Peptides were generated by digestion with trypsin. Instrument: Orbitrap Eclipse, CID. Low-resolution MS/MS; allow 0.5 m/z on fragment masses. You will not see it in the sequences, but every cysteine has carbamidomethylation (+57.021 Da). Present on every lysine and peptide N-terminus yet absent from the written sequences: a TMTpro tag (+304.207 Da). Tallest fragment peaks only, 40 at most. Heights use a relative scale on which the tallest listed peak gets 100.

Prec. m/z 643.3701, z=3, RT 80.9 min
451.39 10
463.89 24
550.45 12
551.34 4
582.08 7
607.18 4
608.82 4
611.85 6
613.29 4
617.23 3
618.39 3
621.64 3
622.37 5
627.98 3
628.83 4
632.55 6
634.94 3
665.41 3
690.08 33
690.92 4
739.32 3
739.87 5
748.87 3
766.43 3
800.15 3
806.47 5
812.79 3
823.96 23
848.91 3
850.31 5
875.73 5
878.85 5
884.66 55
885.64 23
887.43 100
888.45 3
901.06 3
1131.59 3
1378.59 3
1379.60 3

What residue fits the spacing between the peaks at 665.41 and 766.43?
The observed gap, 101.02, agrees with the residue mass of threonine (T), 101.05.

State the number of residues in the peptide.
10 residues long.

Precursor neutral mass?
M = (m/z − 1.00728) × 3 = 1927.088 Da.

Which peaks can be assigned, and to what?
y1 at 451.39, y5(2+) at 463.89, y2 at 550.45, y2 M+1 at 551.34, b6(2+) at 582.08, y7(2+) at 613.29, b7(2+) at 632.55, y3 at 665.41, b8(2+) at 690.08, y4 at 766.43, b8 at 1378.59, b8 M+1 at 1379.60

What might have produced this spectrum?
- RLELWCTDVK | 99%

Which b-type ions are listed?
b6, b7 and b8.

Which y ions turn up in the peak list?
y1, y2, y3, y4, y5 and y7.

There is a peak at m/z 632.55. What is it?
The signal at m/z 632.55 corresponds to b7(2+), namely the first 7 residues (RLELWCT), charge 2+.